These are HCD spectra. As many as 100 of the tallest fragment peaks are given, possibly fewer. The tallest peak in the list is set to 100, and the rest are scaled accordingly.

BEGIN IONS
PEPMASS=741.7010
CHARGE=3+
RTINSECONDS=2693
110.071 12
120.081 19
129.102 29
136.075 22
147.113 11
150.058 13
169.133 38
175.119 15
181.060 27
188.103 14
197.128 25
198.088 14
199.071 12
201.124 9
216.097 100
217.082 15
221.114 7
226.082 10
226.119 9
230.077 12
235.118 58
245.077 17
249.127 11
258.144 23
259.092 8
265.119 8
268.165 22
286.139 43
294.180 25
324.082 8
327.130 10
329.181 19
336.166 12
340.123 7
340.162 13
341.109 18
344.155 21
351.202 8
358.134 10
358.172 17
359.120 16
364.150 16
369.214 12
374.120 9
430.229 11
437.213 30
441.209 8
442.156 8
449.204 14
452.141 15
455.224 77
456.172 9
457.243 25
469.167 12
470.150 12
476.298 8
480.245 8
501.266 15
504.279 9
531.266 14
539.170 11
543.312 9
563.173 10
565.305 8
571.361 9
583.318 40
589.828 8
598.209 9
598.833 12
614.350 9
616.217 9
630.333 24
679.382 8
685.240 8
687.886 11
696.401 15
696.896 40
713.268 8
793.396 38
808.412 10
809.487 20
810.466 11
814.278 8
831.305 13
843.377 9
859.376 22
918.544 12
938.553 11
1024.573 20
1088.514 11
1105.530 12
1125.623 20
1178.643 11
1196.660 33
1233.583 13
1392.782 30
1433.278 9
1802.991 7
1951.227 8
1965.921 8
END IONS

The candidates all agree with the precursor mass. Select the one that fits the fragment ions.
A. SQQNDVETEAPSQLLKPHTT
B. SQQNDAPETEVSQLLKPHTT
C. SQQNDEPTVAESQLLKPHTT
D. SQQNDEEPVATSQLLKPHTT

D fits best. The b and y ions that match come to 9 for A, 9 for B, 9 for C and 15 for D.

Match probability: 99%
Assignments:
- 110.07: imm(H)
- 188.10: a2
- 198.09: b2-H2O
- 199.07: b2-NH3
- 216.10: b2
- 221.11: y2
- 268.17: internal-PVA
- 327.13: b3-NH3
- 329.18: internal-SQL
- 336.17: internal-PHT
- 340.16: y3-H2O
- 341.11: internal-NDE-H2O
- 344.16: b3
- 358.13: internal-QND
- 358.17: y3
- 359.12: internal-NDE
- 369.21: internal-PVAT
- 374.12: internal-DEE
- 430.23: internal-TSQL
- 437.21: y4-H2O
- 455.22: y4
- 476.30: internal-LKPH
- 504.28: y9-NH3^2
- 565.31: y5-H2O
- 583.32: y5
- 589.83: y11-H2O^2
- 598.83: y11^2
- 679.38: y6-NH3
- 685.24: b6-NH3
- 687.89: y13-H2O^2
- 696.40: y6
- 696.90: y13^2
- 809.49: y7
- 814.28: b7-NH3
- 831.31: b7
- 1024.57: y9
- 1125.62: y10
- 1178.64: y11-H2O
- 1196.66: y11
- 1392.78: y13